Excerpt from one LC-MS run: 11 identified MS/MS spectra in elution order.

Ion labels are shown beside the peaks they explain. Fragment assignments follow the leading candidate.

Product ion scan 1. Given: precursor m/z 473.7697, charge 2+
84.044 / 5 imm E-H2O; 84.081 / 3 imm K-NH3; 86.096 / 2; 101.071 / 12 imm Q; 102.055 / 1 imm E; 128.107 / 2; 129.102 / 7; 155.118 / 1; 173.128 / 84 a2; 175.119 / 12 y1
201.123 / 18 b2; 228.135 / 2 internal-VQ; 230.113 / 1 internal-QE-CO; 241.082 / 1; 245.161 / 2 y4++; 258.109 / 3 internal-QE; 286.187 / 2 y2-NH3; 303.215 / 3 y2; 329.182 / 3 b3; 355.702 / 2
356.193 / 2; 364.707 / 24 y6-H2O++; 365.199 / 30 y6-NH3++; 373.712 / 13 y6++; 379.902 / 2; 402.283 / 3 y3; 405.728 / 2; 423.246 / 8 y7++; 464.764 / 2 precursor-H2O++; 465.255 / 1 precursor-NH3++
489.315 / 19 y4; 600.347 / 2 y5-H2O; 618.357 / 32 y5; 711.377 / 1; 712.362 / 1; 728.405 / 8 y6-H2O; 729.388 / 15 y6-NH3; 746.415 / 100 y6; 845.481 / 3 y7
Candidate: TVQESVKR (secure, 99%)
Calculated mass: 945.5243 Da | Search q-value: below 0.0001 | Neutral mass: 945.525 Da | Order not fixed by the main ion series: none

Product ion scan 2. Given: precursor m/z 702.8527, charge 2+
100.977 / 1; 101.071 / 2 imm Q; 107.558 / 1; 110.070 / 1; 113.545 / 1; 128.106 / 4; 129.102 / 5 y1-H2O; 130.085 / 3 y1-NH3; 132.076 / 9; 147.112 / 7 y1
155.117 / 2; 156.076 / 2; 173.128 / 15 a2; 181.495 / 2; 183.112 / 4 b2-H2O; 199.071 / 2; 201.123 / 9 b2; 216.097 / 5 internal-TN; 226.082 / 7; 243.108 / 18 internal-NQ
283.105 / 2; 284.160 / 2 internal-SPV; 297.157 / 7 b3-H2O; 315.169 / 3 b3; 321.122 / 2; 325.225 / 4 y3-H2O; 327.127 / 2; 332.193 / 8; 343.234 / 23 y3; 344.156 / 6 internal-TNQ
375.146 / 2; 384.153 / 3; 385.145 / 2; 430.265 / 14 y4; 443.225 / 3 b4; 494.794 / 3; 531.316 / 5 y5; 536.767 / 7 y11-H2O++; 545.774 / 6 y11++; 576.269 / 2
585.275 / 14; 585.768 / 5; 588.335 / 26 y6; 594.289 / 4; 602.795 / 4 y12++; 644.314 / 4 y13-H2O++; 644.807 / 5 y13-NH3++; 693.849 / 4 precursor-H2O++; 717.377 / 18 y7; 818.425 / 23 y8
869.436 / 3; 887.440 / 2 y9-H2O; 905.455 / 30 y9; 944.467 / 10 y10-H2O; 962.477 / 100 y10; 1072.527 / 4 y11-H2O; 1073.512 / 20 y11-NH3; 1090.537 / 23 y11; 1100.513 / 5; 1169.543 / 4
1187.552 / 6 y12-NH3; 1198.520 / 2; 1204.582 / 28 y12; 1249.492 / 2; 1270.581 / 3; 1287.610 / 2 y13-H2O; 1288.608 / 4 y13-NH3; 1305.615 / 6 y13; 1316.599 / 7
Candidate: VTNQGSTEGTSPVK (secure, 99%)
Calculated mass: 1403.6892 Da | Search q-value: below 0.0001 | Neutral mass: 1403.691 Da | Order not fixed by the main ion series: P12-V13

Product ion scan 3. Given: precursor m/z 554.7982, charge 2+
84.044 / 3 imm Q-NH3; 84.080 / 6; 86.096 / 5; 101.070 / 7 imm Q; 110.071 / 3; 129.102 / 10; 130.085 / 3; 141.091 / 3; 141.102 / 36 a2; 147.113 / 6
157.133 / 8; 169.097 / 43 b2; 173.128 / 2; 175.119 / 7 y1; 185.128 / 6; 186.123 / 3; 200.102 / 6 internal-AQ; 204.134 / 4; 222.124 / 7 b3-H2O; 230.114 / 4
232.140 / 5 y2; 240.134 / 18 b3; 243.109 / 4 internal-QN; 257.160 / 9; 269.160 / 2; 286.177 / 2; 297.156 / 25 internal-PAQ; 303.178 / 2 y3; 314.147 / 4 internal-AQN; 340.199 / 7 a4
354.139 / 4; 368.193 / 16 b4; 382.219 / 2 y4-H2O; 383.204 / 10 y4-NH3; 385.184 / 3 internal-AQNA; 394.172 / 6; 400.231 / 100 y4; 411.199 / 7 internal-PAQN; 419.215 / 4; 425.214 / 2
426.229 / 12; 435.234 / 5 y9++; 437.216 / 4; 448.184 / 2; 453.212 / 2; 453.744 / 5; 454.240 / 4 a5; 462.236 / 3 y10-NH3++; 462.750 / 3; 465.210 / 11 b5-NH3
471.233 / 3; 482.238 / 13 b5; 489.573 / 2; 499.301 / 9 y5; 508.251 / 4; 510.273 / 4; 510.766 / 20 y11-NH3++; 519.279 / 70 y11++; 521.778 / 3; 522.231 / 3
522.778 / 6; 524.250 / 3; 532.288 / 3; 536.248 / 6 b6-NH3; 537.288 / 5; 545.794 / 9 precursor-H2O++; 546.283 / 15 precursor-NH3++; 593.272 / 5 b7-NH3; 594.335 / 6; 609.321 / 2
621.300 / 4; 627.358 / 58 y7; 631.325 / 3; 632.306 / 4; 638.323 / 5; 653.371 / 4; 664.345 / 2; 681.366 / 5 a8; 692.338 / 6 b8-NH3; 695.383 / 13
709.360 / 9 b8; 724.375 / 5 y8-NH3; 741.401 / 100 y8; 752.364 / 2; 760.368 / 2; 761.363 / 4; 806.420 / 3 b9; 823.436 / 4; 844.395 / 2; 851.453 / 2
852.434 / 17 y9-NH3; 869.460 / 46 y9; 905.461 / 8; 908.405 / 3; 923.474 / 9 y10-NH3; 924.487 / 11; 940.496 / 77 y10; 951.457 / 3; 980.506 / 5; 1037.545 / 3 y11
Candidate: APAQNAGVPAGR (secure, 99%)
Calculated mass: 1107.5785 Da | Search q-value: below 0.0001 | Neutral mass: 1107.582 Da | Order not fixed by the main ion series: A6-G7

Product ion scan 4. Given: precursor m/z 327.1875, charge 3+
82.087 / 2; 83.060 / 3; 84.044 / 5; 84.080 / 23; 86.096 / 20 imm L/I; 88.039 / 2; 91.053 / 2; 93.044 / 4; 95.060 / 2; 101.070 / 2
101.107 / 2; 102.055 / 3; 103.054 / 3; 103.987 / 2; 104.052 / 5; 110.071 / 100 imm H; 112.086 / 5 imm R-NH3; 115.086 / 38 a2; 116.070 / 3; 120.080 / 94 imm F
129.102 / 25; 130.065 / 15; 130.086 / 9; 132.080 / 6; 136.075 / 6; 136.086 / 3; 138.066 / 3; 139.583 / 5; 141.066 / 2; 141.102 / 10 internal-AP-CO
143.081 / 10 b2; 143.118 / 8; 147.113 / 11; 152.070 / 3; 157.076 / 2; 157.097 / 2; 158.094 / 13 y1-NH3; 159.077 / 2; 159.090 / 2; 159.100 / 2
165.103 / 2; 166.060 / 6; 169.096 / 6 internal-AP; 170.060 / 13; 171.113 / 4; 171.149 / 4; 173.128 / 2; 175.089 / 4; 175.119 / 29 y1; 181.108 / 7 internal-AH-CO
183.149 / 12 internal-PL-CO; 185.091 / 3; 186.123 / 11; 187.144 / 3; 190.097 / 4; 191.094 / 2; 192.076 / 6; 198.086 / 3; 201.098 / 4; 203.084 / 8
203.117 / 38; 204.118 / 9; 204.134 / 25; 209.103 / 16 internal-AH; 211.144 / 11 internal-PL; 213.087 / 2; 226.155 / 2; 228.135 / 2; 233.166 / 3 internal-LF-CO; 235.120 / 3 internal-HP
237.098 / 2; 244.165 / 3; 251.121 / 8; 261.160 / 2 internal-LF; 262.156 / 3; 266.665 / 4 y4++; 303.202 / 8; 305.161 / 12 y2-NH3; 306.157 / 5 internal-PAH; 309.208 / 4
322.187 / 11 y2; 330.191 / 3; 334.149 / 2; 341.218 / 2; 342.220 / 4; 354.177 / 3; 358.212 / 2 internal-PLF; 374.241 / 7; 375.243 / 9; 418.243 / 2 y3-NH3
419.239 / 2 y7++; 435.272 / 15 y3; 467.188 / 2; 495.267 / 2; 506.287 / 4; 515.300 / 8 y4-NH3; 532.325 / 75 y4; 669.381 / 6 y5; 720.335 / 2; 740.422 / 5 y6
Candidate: AAPAHPLFR (secure, 99%)
Calculated mass: 978.5399 Da | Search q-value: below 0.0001 | Neutral mass: 978.541 Da | Order not fixed by the main ion series: none

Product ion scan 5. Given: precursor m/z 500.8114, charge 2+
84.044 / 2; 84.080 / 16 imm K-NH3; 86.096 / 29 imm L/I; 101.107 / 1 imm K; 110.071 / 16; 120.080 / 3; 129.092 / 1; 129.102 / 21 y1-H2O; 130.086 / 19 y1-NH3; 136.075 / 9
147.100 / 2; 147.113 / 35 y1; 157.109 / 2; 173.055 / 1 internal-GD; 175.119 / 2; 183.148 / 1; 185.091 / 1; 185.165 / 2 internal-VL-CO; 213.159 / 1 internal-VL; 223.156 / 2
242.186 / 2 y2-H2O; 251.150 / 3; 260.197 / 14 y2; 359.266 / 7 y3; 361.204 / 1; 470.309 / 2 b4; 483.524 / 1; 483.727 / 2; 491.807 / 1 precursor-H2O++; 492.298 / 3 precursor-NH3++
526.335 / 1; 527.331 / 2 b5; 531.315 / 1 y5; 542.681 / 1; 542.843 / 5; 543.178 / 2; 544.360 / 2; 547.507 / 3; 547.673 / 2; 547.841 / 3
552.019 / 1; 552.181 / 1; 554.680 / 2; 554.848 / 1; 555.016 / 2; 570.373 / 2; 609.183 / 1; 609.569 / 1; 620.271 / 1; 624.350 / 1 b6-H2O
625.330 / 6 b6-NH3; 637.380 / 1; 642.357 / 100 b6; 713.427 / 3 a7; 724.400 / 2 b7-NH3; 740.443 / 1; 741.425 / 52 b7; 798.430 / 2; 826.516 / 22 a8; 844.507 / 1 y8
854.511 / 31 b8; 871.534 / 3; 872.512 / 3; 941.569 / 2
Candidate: RLTVGDVLK (secure, 99%)
Calculated mass: 999.6077 Da | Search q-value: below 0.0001 | Neutral mass: 999.608 Da | Order not fixed by the main ion series: L2-V4

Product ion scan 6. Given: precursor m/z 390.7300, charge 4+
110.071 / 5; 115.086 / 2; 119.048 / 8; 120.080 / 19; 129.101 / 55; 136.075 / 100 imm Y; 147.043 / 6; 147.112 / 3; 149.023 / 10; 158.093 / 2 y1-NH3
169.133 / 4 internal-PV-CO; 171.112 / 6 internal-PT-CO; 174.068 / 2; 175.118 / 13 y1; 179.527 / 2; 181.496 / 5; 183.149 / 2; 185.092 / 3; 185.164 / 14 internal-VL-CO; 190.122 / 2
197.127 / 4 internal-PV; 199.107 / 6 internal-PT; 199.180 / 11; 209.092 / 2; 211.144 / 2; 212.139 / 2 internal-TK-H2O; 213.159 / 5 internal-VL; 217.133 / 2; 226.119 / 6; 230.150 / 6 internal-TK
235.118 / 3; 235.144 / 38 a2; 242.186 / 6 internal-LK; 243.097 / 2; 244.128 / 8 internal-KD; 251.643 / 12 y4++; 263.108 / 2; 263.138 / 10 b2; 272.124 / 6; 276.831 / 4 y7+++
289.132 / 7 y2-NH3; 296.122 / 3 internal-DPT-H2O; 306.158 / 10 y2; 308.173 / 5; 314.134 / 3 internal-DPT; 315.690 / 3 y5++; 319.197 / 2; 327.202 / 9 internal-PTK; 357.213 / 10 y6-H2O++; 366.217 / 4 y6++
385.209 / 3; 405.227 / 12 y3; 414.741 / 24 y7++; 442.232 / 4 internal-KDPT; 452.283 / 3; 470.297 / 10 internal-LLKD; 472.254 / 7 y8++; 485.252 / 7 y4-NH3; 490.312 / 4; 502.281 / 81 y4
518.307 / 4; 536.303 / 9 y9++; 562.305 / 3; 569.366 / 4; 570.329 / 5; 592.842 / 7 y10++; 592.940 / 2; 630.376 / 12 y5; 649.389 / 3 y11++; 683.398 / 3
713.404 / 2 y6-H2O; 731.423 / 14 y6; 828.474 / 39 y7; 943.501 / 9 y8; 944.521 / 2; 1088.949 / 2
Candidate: YVLLKDPTKPVMR (secure, 99%)
Calculated mass: 1558.8905 Da | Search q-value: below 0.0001 | Neutral mass: 1558.891 Da | Order not fixed by the main ion series: Y1-V2

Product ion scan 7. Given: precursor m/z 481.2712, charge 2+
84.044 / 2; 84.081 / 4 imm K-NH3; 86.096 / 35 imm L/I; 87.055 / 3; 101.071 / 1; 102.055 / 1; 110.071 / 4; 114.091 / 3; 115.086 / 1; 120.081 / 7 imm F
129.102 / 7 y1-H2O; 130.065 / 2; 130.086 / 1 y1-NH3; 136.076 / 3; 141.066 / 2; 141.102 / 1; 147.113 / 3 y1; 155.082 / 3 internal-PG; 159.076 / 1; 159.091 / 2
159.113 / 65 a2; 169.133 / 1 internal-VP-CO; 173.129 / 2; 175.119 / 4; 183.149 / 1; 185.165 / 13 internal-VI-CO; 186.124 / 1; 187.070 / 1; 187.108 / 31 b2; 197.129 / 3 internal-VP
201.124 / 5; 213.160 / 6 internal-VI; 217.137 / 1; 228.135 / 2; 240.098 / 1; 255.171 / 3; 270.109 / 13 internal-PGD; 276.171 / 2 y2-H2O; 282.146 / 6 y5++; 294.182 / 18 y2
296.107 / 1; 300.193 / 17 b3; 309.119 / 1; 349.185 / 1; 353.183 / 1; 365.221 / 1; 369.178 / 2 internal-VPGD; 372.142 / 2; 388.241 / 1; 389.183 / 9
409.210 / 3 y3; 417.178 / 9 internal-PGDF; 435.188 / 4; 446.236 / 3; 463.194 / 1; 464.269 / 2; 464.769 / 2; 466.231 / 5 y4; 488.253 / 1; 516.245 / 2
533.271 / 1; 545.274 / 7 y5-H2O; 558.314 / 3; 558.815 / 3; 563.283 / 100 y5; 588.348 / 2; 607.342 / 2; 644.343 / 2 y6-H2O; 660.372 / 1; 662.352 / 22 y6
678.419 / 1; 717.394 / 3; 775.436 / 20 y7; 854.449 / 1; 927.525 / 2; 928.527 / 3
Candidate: SVIVPGDFK (secure, 99%)
Calculated mass: 960.5280 Da | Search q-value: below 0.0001 | Neutral mass: 960.528 Da | Order not fixed by the main ion series: S1-V2

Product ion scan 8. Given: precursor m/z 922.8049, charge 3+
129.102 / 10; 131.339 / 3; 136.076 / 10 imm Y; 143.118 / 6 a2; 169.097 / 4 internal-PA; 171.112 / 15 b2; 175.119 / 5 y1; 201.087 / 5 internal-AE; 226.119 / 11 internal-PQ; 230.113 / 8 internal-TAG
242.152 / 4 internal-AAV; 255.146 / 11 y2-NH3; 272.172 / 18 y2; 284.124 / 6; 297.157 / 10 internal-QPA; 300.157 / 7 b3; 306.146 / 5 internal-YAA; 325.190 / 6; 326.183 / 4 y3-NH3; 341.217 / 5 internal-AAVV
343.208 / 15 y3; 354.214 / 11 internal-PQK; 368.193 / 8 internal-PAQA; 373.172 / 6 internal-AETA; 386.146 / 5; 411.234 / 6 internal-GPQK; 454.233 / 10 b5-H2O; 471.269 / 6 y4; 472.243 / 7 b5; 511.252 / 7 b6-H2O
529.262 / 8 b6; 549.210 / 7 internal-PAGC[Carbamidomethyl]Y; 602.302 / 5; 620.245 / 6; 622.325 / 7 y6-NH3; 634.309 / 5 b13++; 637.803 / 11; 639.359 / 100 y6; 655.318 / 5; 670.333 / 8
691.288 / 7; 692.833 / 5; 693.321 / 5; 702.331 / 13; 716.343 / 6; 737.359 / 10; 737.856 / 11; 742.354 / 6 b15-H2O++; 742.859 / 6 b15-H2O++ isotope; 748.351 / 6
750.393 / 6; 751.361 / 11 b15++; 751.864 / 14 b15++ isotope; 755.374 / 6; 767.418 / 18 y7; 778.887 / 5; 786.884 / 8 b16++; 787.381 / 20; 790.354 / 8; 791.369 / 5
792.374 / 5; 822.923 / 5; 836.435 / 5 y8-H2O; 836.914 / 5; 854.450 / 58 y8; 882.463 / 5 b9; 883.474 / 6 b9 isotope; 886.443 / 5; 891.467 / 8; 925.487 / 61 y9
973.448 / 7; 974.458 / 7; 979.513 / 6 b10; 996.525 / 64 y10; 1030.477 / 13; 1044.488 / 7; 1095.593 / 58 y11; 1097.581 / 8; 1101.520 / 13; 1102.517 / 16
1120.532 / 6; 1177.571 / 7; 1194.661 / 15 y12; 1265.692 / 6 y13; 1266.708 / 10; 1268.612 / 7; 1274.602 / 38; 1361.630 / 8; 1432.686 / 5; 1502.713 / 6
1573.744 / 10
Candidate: VAETAGPQKPAGC[Carbamidomethyl]YAAVVAASQPAQAPR (secure, 99%)
Calculated mass: 2765.3919 Da | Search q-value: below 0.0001 | Neutral mass: 2765.393 Da | Order not fixed by the main ion series: V1-A2, T4-A5, P7-K9, A11-C13, Y14-A15, P23-A24

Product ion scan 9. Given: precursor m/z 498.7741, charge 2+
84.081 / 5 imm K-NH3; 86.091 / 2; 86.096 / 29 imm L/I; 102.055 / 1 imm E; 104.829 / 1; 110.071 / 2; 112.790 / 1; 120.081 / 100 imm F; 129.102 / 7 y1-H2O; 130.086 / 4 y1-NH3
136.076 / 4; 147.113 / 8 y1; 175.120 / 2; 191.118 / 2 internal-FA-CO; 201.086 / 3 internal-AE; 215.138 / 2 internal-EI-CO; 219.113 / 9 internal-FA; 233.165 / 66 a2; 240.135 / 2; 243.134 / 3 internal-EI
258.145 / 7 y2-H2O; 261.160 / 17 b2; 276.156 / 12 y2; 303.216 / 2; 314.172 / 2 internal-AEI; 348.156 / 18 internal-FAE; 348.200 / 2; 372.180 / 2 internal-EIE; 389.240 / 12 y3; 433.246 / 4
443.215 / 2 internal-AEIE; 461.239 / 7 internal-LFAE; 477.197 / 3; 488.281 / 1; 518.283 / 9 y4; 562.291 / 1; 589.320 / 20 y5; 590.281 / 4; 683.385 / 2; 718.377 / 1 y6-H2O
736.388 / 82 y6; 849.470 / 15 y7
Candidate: FLFAEIEK (secure, 99%)
Calculated mass: 995.5328 Da | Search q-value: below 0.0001 | Neutral mass: 995.534 Da | Order not fixed by the main ion series: none

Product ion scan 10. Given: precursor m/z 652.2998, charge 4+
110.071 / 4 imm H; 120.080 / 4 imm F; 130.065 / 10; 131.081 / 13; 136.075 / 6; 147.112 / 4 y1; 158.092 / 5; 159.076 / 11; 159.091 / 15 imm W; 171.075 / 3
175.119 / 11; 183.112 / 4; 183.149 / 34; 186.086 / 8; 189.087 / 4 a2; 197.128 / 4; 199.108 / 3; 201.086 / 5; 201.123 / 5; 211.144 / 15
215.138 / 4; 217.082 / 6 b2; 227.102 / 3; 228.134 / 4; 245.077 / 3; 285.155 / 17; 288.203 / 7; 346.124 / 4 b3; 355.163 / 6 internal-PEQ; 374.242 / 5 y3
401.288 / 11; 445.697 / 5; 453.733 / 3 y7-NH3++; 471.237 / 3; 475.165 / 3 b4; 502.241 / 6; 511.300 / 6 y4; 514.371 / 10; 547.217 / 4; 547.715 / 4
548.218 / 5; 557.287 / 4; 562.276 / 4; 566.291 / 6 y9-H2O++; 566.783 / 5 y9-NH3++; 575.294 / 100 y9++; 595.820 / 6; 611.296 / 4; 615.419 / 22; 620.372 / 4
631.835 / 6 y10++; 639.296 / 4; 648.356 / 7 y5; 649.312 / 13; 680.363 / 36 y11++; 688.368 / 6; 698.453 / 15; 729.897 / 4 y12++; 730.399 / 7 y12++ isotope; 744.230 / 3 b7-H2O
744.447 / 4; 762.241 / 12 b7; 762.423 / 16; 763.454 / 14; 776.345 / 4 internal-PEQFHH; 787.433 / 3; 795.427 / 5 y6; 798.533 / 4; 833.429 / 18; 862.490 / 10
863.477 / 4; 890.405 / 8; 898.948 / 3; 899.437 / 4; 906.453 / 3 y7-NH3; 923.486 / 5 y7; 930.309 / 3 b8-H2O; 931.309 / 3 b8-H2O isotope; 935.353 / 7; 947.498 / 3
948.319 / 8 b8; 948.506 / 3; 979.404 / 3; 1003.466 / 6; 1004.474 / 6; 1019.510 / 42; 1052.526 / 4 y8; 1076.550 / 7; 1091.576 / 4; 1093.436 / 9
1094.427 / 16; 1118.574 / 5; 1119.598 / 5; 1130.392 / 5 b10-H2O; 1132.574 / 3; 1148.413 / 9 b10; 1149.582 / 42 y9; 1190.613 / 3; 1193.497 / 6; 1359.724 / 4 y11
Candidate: TDEEDGDWAEVPIPEQFHHNIK (secure, 99%)
Calculated mass: 2605.1721 Da | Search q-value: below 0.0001 | Neutral mass: 2605.170 Da | Order not fixed by the main ion series: T1-D2, D5-D7, A9-E10, N20-I21
Likely also present: SAAFHTTM[Oxidation]DDVM[Oxidation]TLLLR, 3+, precursor 651.99. Ions: b2 159.076, y1 175.119, y2 288.203, y3 401.288, y4 514.371, y5 615.419, y9 1091.576

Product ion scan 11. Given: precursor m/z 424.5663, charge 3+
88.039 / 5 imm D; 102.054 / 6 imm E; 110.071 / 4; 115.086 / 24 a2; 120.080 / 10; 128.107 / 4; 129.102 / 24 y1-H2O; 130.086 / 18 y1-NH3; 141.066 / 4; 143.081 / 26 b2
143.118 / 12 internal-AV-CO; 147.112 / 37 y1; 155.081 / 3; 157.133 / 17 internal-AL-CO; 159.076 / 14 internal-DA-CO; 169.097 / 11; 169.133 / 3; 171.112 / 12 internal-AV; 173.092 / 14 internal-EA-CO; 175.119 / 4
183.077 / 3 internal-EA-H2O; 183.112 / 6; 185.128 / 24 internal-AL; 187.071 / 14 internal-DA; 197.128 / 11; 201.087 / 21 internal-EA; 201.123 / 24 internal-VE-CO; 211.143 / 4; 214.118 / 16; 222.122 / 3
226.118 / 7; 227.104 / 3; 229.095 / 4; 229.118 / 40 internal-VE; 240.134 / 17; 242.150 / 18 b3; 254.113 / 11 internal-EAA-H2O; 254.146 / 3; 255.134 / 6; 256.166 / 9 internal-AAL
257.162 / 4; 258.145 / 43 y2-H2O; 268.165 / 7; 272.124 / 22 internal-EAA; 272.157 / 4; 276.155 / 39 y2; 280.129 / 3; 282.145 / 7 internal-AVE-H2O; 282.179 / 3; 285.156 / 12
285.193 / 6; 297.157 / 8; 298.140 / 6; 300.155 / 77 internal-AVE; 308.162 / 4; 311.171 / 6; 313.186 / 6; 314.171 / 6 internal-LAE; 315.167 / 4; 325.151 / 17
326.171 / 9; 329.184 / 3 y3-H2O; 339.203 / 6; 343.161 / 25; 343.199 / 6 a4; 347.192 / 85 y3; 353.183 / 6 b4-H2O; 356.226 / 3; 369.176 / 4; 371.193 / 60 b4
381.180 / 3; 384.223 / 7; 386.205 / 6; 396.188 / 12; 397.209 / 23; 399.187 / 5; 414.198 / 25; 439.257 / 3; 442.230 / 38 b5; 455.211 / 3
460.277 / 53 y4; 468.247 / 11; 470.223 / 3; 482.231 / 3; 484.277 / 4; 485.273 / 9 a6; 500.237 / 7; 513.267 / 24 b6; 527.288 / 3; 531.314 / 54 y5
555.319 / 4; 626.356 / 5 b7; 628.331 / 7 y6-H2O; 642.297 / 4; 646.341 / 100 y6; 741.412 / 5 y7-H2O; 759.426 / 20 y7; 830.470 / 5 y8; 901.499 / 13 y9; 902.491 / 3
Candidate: AAVEAALDALAEK (secure, 99%)
Calculated mass: 1270.6769 Da | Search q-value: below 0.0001 | Neutral mass: 1270.677 Da | Order not fixed by the main ion series: none

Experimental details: Species: Toxoplasma gondii ME49. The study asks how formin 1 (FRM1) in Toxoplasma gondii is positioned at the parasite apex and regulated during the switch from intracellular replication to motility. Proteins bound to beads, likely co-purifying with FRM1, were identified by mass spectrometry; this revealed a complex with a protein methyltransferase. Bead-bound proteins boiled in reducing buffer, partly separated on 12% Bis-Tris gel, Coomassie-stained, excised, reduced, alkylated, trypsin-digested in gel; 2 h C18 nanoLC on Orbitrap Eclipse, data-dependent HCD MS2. Sample conditions: strain: ME49; extract: in-gel tryptic digest. Proteins were subjected to digestion with trypsin. The instrument was Orbitrap Eclipse.